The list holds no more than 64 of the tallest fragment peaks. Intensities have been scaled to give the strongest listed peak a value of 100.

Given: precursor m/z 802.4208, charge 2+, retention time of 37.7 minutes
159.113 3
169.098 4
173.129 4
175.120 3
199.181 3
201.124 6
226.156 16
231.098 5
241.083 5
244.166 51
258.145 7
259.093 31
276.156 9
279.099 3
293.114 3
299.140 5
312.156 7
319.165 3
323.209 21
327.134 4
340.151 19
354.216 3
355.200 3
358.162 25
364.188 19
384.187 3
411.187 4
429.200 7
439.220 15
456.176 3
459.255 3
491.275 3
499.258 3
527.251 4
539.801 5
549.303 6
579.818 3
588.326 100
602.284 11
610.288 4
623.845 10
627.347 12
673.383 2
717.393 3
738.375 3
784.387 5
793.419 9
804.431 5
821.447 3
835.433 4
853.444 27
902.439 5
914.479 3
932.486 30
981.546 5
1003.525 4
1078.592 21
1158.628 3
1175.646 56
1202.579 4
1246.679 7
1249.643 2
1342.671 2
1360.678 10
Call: EEVAPPKPEPASQPK
How sure: very strong, 99%
Error: +1.1 ppm; Backbone bonds with an ion: 9 of 14; Order not fixed by the main ion series: P8-E9, P10-A11, S12-Q13, P14-K15
Interpreted peaks:
159.113 3 unknown
169.098 4 int(AP)
173.129 4 unknown
175.120 3 unknown
199.181 3 unknown
201.124 6 unknown
226.156 16 y2-H2O
231.098 5 a2
241.083 5 b2-H2O
244.166 51 y2
258.145 7 unknown
259.093 31 b2
276.156 9 unknown
279.099 3 unknown
293.114 3 unknown
299.140 5 unknown
312.156 7 unknown
319.165 3 unknown
323.209 21 int(PPK)
327.134 4 unknown
340.151 19 b3-H2O
354.216 3 y3-H2O
355.200 3 y3-NH3
358.162 25 b3
364.188 19 unknown
384.187 3 int(PASQ)
411.187 4 b4-H2O
429.200 7 b4
439.220 15 unknown
456.176 3 unknown
459.255 3 y4
491.275 3 y9²⁺
499.258 3 unknown
527.251 4 unknown
539.801 5 y10²⁺
549.303 6 int(PPKPE)
579.818 3 y11-NH3²⁺
588.326 100 y11²⁺
602.284 11 unknown
610.288 4 int(PEPASQ)
623.845 10 y12²⁺
627.347 12 y6
673.383 2 y13²⁺
717.393 3 unknown
738.375 3 y7-H2O
784.387 5 unknown
793.419 9 parent-H2O²⁺
804.431 5 unknown
821.447 3 unknown
835.433 4 y8-H2O
853.444 27 y8
902.439 5 unknown
914.479 3 unknown
932.486 30 unknown
981.546 5 y9
1003.525 4 unknown
1078.592 21 y10
1158.628 3 y11-NH3
1175.646 56 y11
1202.579 4 unknown
1246.679 7 y12
1249.643 2 unknown
1342.671 2 b13-H2O
1360.678 10 b13

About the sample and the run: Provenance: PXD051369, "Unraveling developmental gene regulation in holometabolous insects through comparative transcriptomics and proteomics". The sample derives from Bombyx mori. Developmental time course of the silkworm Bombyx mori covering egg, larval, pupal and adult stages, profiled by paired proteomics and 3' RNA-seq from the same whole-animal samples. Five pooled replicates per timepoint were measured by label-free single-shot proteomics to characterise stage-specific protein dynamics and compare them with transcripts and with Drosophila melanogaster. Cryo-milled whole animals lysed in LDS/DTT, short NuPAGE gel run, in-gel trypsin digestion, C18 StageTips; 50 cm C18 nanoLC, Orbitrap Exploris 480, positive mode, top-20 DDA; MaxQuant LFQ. For digestion, trypsin was used. Fragmentation was carried out by HCD, with Orbitrap Exploris 480 as the instrument.